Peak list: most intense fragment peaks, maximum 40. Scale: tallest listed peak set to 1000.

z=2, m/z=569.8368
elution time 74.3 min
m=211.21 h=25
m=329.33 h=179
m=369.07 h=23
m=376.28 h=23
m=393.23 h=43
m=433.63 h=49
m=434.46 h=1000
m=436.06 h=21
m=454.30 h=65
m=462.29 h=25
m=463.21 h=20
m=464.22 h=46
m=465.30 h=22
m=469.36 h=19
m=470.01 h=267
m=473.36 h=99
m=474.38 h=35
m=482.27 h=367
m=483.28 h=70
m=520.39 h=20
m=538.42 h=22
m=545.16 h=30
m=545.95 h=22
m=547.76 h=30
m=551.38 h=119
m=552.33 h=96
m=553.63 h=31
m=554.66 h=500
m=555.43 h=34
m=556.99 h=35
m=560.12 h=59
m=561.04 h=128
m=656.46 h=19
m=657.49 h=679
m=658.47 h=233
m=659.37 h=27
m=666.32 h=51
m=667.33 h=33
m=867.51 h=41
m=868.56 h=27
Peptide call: AEAPLPSPK(tmt) (prob. 99%)
Monoisotopic mass: 1137.6597 Da; Mass error: -0.5 ppm; Matched intensity: 74%; Bond coverage: 6 of 8; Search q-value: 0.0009; Species: Homo sapiens; Measured neutral mass: 1137.659 Da
Peak annotations:
m=211.21 h=25 [unassigned]
m=329.33 h=179 [y4(2+)]
m=369.07 h=23 [b4]
m=376.28 h=23 [y1]
m=393.23 h=43 [unassigned]
m=433.63 h=49 [unassigned]
m=434.46 h=1000 [y6(2+)]
m=436.06 h=21 [unassigned]
m=454.30 h=65 [a5]
m=462.29 h=25 [unassigned]
m=463.21 h=20 [unassigned]
m=464.22 h=46 [b5-H2O]
m=465.30 h=22 [unassigned]
m=469.36 h=19 [unassigned]
m=470.01 h=267 [y7(2+)]
m=473.36 h=99 [y2]
m=474.38 h=35 [y2 iso1]
m=482.27 h=367 [b5]
m=483.28 h=70 [b5 iso1]
m=520.39 h=20 [unassigned]
m=538.42 h=22 [unassigned]
m=545.16 h=30 [unassigned]
m=545.95 h=22 [unassigned]
m=547.76 h=30 [unassigned]
m=551.38 h=119 [a6]
m=552.33 h=96 [unassigned]
m=553.63 h=31 [unassigned]
m=554.66 h=500 [unassigned]
m=555.43 h=34 [unassigned]
m=556.99 h=35 [unassigned]
m=560.12 h=59 [unassigned]
m=561.04 h=128 [parent-H2O(2+)]
m=656.46 h=19 [unassigned]
m=657.49 h=679 [y4]
m=658.47 h=233 [y4 iso1]
m=659.37 h=27 [unassigned]
m=666.32 h=51 [b7]
m=667.33 h=33 [unassigned]
m=867.51 h=41 [y6]
m=868.56 h=27 [y6 iso1]

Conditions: The sample derives from Homo sapiens. Digestion protease: trypsin. Recorded with CID fragmentation (instrument: Orbitrap Fusion). Fragment masses are of low resolution, good to about 0.5 m/z.